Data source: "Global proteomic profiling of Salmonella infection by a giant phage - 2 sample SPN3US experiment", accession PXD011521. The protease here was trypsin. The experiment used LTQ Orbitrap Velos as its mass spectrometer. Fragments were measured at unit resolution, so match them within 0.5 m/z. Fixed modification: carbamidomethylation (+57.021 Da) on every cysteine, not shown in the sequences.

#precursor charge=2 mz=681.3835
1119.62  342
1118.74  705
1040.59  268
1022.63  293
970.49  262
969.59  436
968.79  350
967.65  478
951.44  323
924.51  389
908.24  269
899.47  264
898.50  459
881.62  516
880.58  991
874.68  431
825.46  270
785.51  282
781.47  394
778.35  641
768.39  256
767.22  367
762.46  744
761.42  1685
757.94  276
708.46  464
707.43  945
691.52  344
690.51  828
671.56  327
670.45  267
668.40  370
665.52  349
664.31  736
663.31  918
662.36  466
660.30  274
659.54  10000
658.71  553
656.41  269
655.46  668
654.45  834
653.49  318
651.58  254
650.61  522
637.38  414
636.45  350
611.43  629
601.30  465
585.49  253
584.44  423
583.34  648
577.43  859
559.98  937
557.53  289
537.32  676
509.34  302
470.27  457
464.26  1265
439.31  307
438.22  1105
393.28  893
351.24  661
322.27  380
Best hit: ENPFIALLAAFR (prob. 0.45); ENPFLALLAAFR (prob. 0.45)
Neutral mass: 1360.752 Da
Matched peaks for the first candidate:
m/z 322.27: y2
m/z 393.28: y3
m/z 438.22: y8 2+
m/z 464.26: y4
m/z 470.27: b4-H2O
m/z 559.98: y10 2+
m/z 577.43: y5
m/z 583.34: b5-H2O
m/z 601.30: b5
m/z 654.45: b6-H2O
m/z 690.51: y6
m/z 691.52: y6 13C
m/z 761.42: y7
m/z 762.46: y7 13C
m/z 785.51: b7
m/z 874.68: y8
m/z 880.58: b8-H2O
m/z 898.50: b8
m/z 899.47: b8 13C
m/z 969.59: b9
m/z 970.49: b9 13C
m/z 1022.63: b10-H2O
m/z 1040.59: b10
m/z 1118.74: y10
m/z 1119.62: y10 13C